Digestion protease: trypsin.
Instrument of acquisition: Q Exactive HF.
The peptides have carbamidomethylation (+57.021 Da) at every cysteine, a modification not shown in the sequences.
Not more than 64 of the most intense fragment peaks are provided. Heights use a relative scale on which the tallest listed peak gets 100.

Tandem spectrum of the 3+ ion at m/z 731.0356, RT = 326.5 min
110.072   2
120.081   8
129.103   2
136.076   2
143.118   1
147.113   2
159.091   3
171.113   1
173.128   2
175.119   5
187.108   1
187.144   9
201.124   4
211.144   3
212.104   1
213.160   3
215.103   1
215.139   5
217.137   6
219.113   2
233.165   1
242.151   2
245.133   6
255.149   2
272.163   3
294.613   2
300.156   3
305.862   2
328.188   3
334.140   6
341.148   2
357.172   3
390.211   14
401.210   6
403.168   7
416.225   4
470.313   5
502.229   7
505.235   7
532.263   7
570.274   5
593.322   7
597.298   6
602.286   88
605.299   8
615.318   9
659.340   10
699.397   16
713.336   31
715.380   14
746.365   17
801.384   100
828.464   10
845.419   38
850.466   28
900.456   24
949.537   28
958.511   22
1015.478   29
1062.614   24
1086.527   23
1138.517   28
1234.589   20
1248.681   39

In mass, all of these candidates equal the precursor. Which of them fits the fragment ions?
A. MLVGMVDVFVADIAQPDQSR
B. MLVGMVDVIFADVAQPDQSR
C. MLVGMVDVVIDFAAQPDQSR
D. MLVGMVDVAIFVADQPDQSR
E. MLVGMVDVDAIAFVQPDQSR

Choice B, MLVGMVDVIFADVAQPDQSR. Number of matched b and y ions: 9 for A, 13 for B, 9 for C, 9 for D and 8 for E.

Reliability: confident, 99%
Fragment matches: y7 at 801.384 | y5 at 602.286 | b8 at 845.419 | y9 at 1015.478 | y8 at 900.456 | y10 at 1086.527 | b9 at 958.511 | b7 at 746.365 | y3 at 390.211 | Imm-F at 120.081 | int(GMVD) at 403.168 | y4 at 505.235 | b5 at 532.263 | int(FAD) at 334.140 | a2 at 217.137 | b2 at 245.133 | y1 at 175.119 | int(DVI) at 328.188 | int(LV) at 213.160 | int(QPD) at 341.148 | int(FA) at 219.113 | int(VA) at 171.113 | int(VA-28) at 143.118 | int(VD-28) at 187.108 | int(VD) at 215.103